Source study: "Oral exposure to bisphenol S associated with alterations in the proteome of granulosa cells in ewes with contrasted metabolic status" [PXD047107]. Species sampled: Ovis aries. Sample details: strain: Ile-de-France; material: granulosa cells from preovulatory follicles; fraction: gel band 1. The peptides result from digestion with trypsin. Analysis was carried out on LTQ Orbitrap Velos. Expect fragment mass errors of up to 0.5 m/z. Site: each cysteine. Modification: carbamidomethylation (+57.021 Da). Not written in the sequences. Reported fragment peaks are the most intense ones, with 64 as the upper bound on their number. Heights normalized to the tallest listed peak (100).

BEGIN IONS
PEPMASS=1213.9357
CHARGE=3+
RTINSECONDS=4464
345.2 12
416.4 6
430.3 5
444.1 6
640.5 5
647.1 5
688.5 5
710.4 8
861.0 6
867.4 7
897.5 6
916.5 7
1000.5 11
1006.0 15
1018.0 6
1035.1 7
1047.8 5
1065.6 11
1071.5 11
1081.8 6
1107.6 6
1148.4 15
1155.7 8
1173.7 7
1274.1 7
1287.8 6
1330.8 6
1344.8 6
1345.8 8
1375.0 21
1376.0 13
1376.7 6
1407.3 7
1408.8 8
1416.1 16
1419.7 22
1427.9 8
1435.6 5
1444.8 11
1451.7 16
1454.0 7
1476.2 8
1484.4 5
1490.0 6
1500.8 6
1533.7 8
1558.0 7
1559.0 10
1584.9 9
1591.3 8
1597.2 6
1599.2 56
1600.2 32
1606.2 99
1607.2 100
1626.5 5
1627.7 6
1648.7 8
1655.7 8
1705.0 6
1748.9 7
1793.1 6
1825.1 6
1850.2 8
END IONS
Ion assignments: 345.2 (y3), 416.4 (y4), 430.3 (b4), 867.4 (b16²⁺), 1006.0 (y27³⁺), 1047.8 (y10), 1148.4 (y21²⁺), 1345.8 (b12), 1375.0 (y13), 1376.0 (y13 M+1), 1416.1 (y25²⁺), 1451.7 (y26²⁺), 1490.0 (y14), 1606.2 (y29²⁺), 1648.7 (b30²⁺), 1655.7 (y30²⁺)
Peptide candidates:
1. CGLVPVLAENYETEGTD(me)CKDTPEKGYLAVAVVK, 10%
2. CGLVPVLAENYETEGTDCK(me)DTPEKGYLAVAVVK, 10%
3. CGLVPVLAENYETE(me)GTDCKDTPEKGYLAVAVVK, 5%
Too few site-determining ions to place the modification firmly.